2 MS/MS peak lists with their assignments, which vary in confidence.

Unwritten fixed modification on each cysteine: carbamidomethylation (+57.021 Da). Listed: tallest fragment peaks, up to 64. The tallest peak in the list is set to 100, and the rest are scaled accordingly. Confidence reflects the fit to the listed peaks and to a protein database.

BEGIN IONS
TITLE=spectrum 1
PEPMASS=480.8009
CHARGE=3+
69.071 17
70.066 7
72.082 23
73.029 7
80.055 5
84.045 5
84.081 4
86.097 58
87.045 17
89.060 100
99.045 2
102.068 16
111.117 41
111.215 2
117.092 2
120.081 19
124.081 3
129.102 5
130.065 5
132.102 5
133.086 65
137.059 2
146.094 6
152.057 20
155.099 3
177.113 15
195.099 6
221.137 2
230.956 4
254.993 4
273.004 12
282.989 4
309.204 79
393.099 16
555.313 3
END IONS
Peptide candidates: unassigned

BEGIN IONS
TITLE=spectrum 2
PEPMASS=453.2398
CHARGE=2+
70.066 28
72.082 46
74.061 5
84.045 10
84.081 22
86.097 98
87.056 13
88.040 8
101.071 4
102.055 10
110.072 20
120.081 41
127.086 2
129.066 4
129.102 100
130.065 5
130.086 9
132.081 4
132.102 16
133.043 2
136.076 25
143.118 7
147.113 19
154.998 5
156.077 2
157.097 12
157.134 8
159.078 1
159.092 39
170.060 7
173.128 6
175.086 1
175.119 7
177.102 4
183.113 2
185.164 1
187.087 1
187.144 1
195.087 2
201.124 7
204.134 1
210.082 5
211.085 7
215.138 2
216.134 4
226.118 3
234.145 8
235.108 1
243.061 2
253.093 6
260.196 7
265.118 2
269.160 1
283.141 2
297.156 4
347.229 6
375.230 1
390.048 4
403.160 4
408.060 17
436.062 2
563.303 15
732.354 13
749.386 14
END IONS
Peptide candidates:
- GVWSELSK (confidence 0.75)
- another sequence or form (confidence 0.25)
Fragment matches: immonium V = 72.082 | immonium E-18 = 84.045 | immonium K-17 = 84.081 | immonium L/I = 86.097 | immonium E = 102.055 | a2 = 129.102 | y1-17 = 130.086 | y1 = 147.113 | b2 = 157.097 | immonium W = 159.092 | internal-LS-28 = 173.128 | internal-LS-18 = 183.113 | internal-LS = 201.124 | y2-18 = 216.134 | y2 = 234.145 | y3 = 347.229 | internal-WSE = 403.160 | y5 = 563.303 | y6-17 = 732.354 | y6 = 749.386

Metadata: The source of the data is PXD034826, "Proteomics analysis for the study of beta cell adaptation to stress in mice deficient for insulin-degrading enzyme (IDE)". organism=Mus musculus. Enzymatic digestion was performed using trypsin. Instrument of acquisition: timsTOF. The peak lists were processed by MaxQuant, which moves fragments of known charge to their 1+ m/z.